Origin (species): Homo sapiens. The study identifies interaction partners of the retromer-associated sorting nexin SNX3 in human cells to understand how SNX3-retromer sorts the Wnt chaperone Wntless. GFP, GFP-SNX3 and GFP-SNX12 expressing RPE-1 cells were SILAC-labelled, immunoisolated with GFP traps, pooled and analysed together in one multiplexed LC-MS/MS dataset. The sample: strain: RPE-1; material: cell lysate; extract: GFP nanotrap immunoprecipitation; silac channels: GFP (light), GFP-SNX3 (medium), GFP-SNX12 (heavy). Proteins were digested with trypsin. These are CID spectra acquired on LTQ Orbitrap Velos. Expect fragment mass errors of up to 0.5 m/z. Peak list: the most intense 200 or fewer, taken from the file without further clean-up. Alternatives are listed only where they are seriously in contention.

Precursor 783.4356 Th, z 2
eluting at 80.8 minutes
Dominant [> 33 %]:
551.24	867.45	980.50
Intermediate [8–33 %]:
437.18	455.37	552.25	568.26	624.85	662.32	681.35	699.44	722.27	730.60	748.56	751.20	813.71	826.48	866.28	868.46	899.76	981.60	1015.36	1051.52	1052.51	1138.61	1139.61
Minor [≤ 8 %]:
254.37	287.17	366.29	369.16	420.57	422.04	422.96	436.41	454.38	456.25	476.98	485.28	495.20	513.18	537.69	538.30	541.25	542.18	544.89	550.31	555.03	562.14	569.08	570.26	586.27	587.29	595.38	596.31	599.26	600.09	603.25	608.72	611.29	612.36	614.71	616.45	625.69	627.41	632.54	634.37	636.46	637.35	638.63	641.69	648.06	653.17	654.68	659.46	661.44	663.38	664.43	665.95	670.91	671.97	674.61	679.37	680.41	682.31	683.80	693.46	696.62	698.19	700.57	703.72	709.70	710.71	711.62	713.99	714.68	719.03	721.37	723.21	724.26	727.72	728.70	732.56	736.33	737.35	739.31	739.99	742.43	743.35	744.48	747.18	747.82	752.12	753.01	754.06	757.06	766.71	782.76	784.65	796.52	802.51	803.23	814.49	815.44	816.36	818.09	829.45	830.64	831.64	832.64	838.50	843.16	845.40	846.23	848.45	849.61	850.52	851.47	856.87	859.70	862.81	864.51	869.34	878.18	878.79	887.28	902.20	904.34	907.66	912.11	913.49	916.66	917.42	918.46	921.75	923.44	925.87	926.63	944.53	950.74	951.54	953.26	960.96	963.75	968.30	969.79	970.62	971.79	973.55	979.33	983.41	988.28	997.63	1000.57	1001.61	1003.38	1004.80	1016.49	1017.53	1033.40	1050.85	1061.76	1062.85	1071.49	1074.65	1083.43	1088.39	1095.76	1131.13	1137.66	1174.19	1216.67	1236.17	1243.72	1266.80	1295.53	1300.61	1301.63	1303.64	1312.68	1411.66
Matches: {"LSVQSAISTQPEAVK(+8.01)": "99%"}
Modifications: a heavy SILAC label on K15; Elemental formula: C61[13C]6H116N16[15N]2O24; Precursor mass error: +0.9 ppm; Bond coverage: 8 of 14; Species: Homo sapiens; Neutral mass: 1564.857 Da; Order not fixed by the main ion series: L1-Q4, S8-T9, P11-A13
Explained peaks:
* 867.45 = y8
* 980.50 = y9
* 551.24 = y5
* 868.46 = y8 iso1
* 1138.61 = y11
* 981.60 = y9 iso1
* 1051.52 = y10
* 1015.36 = b10
* 699.44 = b7
* 1139.61 = y11 iso1
* 662.32 = y6-NH3
* 568.26 = b6-H2O
* 552.25 = y5 iso1
* 1052.51 = y10 iso1
* 437.18 = y4-NH3
* 624.85 = y12-H2O 2+
* 681.35 = b7-H2O
* 586.27 = b6
* 679.37 = y6
* 663.38 = y6-NH3 iso1
* 1312.68 = b13
* 569.08 = b6-H2O iso1
* 1016.49 = b10 iso1
* 700.57 = b7 iso1
* 1411.66 = b14